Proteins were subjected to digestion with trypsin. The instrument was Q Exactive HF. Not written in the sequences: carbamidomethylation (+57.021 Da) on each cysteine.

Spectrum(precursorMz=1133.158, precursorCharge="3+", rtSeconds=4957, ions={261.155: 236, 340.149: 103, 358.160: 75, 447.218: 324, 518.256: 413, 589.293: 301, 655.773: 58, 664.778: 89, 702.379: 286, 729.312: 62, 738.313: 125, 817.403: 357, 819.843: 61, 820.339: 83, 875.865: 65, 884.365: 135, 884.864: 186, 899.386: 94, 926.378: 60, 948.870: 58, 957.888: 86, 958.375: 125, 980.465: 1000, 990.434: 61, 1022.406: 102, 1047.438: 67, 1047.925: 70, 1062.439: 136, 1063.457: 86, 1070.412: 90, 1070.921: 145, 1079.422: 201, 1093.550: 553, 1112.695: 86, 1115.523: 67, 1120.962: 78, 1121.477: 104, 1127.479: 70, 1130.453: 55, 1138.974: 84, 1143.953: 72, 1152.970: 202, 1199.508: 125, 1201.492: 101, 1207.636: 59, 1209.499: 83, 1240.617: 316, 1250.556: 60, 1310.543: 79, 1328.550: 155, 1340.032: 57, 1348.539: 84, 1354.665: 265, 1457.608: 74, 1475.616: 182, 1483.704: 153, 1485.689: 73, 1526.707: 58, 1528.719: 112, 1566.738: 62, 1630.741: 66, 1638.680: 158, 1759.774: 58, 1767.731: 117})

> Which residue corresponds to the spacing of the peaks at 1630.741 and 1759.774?
The residue matching the gap of 129.033 is glutamate (E), residue mass 129.043.

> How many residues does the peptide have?
It has 27 residues.

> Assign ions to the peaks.
261.155 y2+; 447.218 y4+; 518.256 y5+; 589.293 y6+; 702.379 y7+; 817.403 y8+; 980.465 y9+; 1093.550 y10+; 1240.617 y11+; 1354.665 y12+; 1483.704 y13+; 1630.741 y14+; 1759.774 y15+; 358.160 b3+; 899.386 b7+; 1062.439 b8+; 1199.508 b9+; 1328.550 b10+; 664.778 b10++; 1475.616 b11+; 738.313 b11++; 1638.680 b12+; 819.843 b12++; 1767.731 b13+; 884.365 b13++; 957.888 b14++; 1022.406 b15++; 1079.422 b16++; 1209.499 b18++; 1348.539 b20++; 1566.738 y14-CH4SO+; 340.149 b3-H2O+; 1310.543 b10-H2O+; 655.773 b10-H2O++; 1457.608 b11-H2O+; 729.312 b11-H2O++; 948.870 b14-H2O++; 1070.412 b16-H2O++; 1070.921 b16-NH3++; 1143.953 b17-H2O++; 1340.032 b20-NH3++; 1127.479 precursor-NH3+++; 820.339 b12++ isotope; 884.864 b13++ isotope

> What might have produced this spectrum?
EIDFQEHYHEFYEM(+15.99)ENFIYDLAAGENK
Confidence: 99%

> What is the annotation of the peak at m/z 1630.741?
What appears at m/z 1630.741 is y14+, namely the last 14 residues (MENFIYDLAAGENK), charge 1+.

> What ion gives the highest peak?
m/z: 980.465 | Ion: y9+ | Description: the last 9 residues (YDLAAGENK), charge 1+

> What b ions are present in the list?
b3, b7, b8, b9, b10, b11, b12, b13, b14, b15, b16, b18 and b20.

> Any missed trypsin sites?
No missed cleavages.